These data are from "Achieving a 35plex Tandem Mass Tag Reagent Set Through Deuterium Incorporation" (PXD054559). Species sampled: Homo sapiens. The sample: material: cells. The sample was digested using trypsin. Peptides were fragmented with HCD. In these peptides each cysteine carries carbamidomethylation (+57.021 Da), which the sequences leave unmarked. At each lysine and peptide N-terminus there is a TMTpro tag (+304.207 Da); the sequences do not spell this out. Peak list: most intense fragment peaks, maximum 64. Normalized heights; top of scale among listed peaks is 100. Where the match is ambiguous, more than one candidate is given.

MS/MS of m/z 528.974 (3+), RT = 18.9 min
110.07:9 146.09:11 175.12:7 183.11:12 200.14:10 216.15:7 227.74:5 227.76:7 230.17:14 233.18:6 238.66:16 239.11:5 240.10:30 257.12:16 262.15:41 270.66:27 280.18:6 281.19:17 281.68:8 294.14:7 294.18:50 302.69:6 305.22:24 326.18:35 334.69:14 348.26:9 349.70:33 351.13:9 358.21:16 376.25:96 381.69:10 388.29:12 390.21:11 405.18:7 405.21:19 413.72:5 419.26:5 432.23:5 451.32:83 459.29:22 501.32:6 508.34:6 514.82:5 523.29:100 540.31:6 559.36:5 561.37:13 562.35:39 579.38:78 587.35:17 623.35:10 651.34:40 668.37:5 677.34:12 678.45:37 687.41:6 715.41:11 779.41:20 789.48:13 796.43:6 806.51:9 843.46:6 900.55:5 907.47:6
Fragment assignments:
451.32  y1+
579.38  y2+
678.45  y3+
806.51  y4+
376.25  b1+
523.29  b2+
651.34  b3+
779.41  b4+
907.47  b5+
561.37  y2-H2O+
562.35  y2-NH3+
281.68  y2-NH3++
789.48  y4-NH3+
459.29  b2-CH4SO+
587.35  b3-CH4SO+
715.41  b4-CH4SO+
843.46  b5-CH4SO+
348.26  a1+
623.35  a3+
257.12  int QQ
305.22  whole tag
Proposed peptide: AM[+15.9949]QQQVQK (99%)
Modifications: oxidation on M2
Molecular formula: C55[13C]14H119N15[15N]4O20S
Share of listed intensity explained: 55%
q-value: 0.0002
From protein: Hsp70-binding protein 1 (HSPBP1, Q9NZL4)
Position in protein: 238-245
Order taken from the database: none